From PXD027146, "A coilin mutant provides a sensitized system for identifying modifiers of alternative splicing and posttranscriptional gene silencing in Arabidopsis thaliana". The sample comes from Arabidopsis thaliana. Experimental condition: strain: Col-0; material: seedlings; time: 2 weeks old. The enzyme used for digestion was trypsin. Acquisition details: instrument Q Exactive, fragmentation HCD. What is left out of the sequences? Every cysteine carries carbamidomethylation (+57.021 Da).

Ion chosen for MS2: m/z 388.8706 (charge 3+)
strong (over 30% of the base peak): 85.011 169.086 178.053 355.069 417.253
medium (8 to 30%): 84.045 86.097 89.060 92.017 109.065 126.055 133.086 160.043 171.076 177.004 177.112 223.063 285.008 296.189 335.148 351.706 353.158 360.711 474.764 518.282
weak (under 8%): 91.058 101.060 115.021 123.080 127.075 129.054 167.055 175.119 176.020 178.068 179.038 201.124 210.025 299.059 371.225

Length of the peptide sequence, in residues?
Peptide length = 9 residues.

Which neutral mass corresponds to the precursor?
Subtract 1.00728 from the m/z and multiply the result by 3: 1163.590 Da.

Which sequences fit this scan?
ESDLERLFR, 0.99

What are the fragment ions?
y6^2+ 417.253; y7^2+ 474.764; y5^2+ 360.711; imm. L/I 86.097; imm. E-H2O 84.045; y8^2+ 518.282; y4^2+ 296.189; y5-H2O^2+ 351.706; y1 175.119